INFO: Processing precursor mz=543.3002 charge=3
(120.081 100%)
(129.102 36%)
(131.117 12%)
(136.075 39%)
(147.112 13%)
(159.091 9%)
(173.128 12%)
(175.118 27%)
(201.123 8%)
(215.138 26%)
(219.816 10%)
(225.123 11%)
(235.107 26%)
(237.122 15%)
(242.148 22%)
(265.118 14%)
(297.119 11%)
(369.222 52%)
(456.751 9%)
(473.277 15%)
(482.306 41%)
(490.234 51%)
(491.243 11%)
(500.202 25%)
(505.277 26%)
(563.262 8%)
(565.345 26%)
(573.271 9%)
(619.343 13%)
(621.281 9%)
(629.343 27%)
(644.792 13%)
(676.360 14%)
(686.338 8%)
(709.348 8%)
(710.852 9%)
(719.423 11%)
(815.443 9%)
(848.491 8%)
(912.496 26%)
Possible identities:
- LQTYLPPSVM[Oxidation]LPPR, secure, 99%
Modifications: oxidation on M10
Calculated monoisotopic mass: 1626.8803 Da
Matched intensity: 43%
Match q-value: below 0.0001
Protein: WD repeat-containing protein 26 (Wdr26, Q8C6G8)
Position in protein: 266-279
Organism: Mus musculus
Measured neutral mass: 1626.879 Da
Order taken from the database: L1-Q2, T3-L5, S8-V9
Labelled peaks: 175.118 = y1, 369.222 = y3, 482.306 = y4, 629.343 = y5, 815.443 = y7, 912.496 = y8, 456.751 = y8++, 505.277 = y9++, 242.148 = b2, 619.343 = b5, 565.345 = y5-CH4SO, 848.491 = y8-CH4SO, 473.277 = y9-CH4SO++, 225.123 = b2-NH3, 136.075 = immonium Y

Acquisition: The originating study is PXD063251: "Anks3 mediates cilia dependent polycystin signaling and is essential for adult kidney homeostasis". Derived from Mus musculus. Anti-Anks3 immunoprecipitation with Protein G magnetic beads; SDS-PAGE, 75 kDa band excised, in-gel reduction, alkylation and trypsin digestion; nanoACQUITY C18 nanoLC, Orbitrap HCD MS/MS, label-free quantitation, triplicate injections. Recorded for this sample: strain: Pkd1 flox/flox; Pax8rtTA; TetOCre; material: primary kidney cell culture; extract: anti-Anks3 immunoprecipitate, 75 kDa gel band. Cleaved with trypsin. Spectrometer: Q Exactive Plus.